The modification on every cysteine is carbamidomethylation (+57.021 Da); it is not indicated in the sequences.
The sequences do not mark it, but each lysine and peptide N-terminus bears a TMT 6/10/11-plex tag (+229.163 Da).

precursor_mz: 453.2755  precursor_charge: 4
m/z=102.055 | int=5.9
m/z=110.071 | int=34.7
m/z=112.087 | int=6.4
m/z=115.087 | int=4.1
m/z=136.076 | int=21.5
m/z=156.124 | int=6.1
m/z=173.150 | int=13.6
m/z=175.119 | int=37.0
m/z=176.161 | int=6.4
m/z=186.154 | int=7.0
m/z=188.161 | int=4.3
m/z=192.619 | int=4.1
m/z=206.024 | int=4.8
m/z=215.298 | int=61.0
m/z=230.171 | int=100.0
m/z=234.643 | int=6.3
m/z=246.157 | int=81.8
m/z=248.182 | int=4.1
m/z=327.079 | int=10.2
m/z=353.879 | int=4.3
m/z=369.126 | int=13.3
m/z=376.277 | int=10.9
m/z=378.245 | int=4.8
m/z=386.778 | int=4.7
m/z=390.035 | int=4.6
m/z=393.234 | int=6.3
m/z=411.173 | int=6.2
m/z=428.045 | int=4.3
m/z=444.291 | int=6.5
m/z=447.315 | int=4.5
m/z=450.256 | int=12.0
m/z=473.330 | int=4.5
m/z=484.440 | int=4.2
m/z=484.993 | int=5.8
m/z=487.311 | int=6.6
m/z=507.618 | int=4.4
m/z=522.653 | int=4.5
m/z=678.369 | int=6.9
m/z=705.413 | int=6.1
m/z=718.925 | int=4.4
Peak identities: [(112.087, "Imm-R-NH3"), (136.076, "Imm-Y"), (175.119, "y1"), (230.171, "whole tag"), (246.157, "y2"), (378.245, "y6(3+)"), (393.234, "b1"), (450.256, "b2"), (678.369, "b4")]
Ranked matches:
  YGLDGKKDAR [0.99]
Mods: only the fixed ones; Chemical formula: C72[13C]12H139N18[15N]3O22; Monoisotopic mass: 1809.0717 Da; Matched intensity: 50%; Bonds covered: 5 of 9; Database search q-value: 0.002; From protein: Alpha-2-macroglobulin receptor-associated protein (LRPAP1, P30533); Species: Homo sapiens; Residues the ladder does not order: L3-D4, G5-D8

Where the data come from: Biological source: Homo sapiens. Enzyme used for proteolysis: trypsin. Spectra were acquired on Q Exactive HF-X. Note that fragments of known charge are reported as if singly charged.